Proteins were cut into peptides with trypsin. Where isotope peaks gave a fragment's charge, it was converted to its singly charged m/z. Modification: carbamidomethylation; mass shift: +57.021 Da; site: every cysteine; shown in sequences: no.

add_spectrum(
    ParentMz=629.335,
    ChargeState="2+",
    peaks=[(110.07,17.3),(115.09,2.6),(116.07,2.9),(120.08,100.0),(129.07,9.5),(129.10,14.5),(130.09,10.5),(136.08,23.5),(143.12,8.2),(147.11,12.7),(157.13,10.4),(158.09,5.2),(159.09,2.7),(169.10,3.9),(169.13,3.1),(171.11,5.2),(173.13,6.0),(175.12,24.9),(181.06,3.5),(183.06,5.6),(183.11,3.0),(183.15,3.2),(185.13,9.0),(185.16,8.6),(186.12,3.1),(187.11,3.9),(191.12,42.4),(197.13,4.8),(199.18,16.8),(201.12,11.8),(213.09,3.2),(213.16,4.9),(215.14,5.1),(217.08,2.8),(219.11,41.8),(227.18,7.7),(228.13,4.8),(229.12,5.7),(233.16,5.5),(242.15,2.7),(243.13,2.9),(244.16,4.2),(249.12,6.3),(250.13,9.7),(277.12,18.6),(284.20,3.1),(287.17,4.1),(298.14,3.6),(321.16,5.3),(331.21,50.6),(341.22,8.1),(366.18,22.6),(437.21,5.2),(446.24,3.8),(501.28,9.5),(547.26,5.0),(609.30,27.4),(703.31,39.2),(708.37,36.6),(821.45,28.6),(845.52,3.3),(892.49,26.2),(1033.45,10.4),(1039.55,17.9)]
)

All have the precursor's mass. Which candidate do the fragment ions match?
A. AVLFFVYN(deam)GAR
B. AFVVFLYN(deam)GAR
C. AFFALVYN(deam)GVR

C. Matched ions (b and y): 3 for A, 3 for B and 11 for C.

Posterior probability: 0.99
Ions assigned:
ion	m/z
immonium F	120.08
immonium Y	136.08
internal AL-CO	157.13
y1-NH3	158.09
y1	175.12
internal AL	185.13
internal LV-CO	185.16
a2	191.12
internal LV	213.16
b2	219.11
internal ALV	284.20
y3	331.21
b3	366.18
b4	437.21
y4	446.24
y5	609.30
y6	708.37
y7	821.45
y8	892.49
y9	1039.55